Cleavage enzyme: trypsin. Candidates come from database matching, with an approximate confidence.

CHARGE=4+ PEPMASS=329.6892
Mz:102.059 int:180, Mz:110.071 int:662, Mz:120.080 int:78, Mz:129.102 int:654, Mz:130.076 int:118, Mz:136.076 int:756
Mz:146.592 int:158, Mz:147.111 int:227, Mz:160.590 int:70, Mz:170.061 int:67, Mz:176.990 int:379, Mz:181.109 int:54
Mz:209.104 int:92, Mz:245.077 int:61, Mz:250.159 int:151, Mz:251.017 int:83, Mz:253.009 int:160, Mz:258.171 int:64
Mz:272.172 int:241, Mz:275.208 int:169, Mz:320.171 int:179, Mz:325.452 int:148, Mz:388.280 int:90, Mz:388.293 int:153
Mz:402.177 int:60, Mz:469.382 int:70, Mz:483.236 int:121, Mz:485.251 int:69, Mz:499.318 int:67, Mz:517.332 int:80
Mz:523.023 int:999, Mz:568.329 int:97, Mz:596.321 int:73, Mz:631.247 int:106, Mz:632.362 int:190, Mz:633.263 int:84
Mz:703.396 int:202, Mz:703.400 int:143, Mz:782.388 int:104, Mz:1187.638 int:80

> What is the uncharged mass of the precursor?
1314.728 Da, found by subtracting 1.00728 from the m/z and multiplying the difference by 4.

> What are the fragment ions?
{"147.111": "y1", "275.208": "y2", "388.293": "y3", "517.332": "y4", "632.362": "y5", "703.400": "y6", "1187.638": "y10", "129.102": "y1-18", "499.318": "y4-18", "320.171": "b3-17", "160.590": "b3-17^2+", "483.236": "b4-17", "596.321": "b5-17", "782.388": "b7-17", "181.109": "internal-AH-28", "209.104": "internal-AH", "245.077": "internal-DE", "485.251": "internal-AHYL", "110.071": "imm H", "136.076": "imm Y"}

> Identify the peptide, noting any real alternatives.
1. KAHYLADELKK, very high